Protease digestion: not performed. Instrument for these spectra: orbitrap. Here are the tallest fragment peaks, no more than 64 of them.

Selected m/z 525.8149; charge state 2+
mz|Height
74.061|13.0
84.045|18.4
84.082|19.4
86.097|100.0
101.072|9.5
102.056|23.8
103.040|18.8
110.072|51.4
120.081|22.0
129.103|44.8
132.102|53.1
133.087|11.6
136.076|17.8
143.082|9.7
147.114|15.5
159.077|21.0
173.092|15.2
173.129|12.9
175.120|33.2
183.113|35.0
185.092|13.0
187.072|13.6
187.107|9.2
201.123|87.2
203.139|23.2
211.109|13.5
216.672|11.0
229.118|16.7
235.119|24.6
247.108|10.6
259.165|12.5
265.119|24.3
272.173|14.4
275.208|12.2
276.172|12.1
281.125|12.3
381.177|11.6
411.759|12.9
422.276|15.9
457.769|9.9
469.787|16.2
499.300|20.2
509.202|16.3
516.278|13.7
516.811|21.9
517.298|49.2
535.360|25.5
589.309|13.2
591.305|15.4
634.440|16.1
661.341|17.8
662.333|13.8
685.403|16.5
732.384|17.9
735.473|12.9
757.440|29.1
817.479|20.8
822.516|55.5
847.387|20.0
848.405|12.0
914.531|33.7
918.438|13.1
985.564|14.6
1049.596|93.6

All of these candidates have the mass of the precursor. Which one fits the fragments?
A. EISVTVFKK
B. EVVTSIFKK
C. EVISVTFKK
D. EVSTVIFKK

D, i.e. EVSTVIFKK. Totals of matched b and y ions: 3 for A, 7 for B, 6 for C and 9 for D.

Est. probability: 99%
What each peak is: 147.114 [y1], 275.208 [y2], 422.276 [y3], 535.360 [y4], 634.440 [y5], 735.473 [y6], 822.516 [y7], 411.759 [y7^2], 229.118 [b2], 129.103 [y1-H2O], 211.109 [b2-H2O], 102.056 [a1], 201.123 [a2], 516.811 [parent-H2O^2], 517.298 [parent-NH3^2], 74.061 [immonium T], 84.045 [immonium E-H2O], 84.082 [immonium K-NH3], 86.097 [immonium L/I], 120.081 [immonium F]